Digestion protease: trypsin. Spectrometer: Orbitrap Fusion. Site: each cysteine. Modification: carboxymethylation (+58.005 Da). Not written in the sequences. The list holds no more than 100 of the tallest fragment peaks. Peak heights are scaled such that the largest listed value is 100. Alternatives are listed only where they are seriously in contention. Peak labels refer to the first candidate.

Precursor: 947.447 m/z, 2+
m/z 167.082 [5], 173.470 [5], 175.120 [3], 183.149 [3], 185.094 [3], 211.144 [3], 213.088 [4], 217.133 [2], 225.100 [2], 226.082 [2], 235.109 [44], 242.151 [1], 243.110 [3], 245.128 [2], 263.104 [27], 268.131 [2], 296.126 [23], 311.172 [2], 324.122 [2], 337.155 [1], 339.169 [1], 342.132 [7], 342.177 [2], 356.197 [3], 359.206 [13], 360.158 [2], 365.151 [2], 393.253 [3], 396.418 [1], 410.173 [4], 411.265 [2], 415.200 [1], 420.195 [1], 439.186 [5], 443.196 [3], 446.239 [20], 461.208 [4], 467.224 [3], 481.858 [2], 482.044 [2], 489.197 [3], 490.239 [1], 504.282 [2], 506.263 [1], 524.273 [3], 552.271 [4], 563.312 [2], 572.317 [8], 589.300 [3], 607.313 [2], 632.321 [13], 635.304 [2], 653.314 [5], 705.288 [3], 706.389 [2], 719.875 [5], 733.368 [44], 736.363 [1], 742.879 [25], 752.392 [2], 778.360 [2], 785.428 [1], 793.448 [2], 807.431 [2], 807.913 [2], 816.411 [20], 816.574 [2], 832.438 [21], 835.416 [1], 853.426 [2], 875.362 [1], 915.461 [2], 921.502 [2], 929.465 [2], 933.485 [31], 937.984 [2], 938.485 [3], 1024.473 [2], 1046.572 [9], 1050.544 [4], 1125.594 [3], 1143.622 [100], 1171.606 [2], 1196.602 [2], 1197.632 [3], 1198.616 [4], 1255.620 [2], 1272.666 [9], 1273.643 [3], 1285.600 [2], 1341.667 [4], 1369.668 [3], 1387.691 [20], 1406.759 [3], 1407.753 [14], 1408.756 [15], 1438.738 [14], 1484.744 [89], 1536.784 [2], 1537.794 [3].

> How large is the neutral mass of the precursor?
A neutral mass of 1892.879 Da follows from (m/z − 1.00728) × 2.

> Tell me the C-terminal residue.
Arginine, R.

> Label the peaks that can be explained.
167.082 = internal-SP-H2O; 175.120 = y1; 183.149 = internal-PL-CO; 185.094 = internal-SP; 211.144 = internal-PL; 213.088 = internal-PS[Formyl]; 235.109 = a2; 245.128 = y2-NH3; 263.104 = b2; 324.122 = internal-PS[Formyl]E-H2O; 342.132 = internal-PS[Formyl]E; 342.177 = y3-NH3; 359.206 = y3; 360.158 = internal-FPS[Formyl]; 410.173 = b3; 411.265 = internal-PLTV; 439.186 = internal-PS[Formyl]EP; 446.239 = y4; 489.197 = internal-FPS[Formyl]E; 552.271 = internal-PS[Formyl]EPL; 563.312 = y10-H2O^2+; 572.317 = y10^2+; 632.321 = y5; 653.314 = internal-PS[Formyl]EPLT; 733.368 = y6; 742.879 = y13^2+; 816.411 = y14^2+; 832.438 = y7; 933.485 = y8; 1046.572 = y9; 1143.622 = y10; 1272.666 = y11; 1387.691 = y12; 1484.744 = y13

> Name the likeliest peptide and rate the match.
  DFFPS[Formyl]EPLTVTWSPSR, fairly high

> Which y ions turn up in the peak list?
y1, y3, y4, y5, y6, y7, y8, y9, y10, y11, y12, y13 and y14.

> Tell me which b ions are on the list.
b2 and b3.